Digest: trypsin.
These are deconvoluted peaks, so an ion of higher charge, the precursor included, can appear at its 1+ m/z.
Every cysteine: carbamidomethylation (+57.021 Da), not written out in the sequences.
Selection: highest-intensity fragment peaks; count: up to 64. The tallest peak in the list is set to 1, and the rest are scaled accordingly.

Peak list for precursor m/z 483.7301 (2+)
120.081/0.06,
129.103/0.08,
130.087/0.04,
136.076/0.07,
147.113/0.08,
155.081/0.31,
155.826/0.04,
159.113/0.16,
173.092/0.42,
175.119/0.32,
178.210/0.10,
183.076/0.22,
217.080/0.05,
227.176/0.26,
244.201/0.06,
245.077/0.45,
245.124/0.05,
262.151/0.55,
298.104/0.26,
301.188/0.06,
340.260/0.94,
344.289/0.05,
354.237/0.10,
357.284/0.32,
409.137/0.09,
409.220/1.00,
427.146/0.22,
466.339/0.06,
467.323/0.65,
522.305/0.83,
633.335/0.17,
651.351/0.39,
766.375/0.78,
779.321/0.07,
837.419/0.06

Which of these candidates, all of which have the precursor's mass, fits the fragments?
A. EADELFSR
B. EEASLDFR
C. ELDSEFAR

Choose A, EADELFSR. Match counts for b and y ions: 7 for A, 2 for B and 2 for C.

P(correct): 99%
Fragment ions: 409.220 y3+; 522.305 y4+; 766.375 y6+; 262.151 y2+; 245.077 int. DE; 173.092 a2+; 651.351 y5+; 175.119 y1+; 298.104 b3-H2O+; 183.076 b2-H2O+; 427.146 b4-H2O+; 633.335 y5-H2O+; 120.081 immonium F; 837.419 y7+; 245.124 y2-NH3+; 217.080 int. DE-CO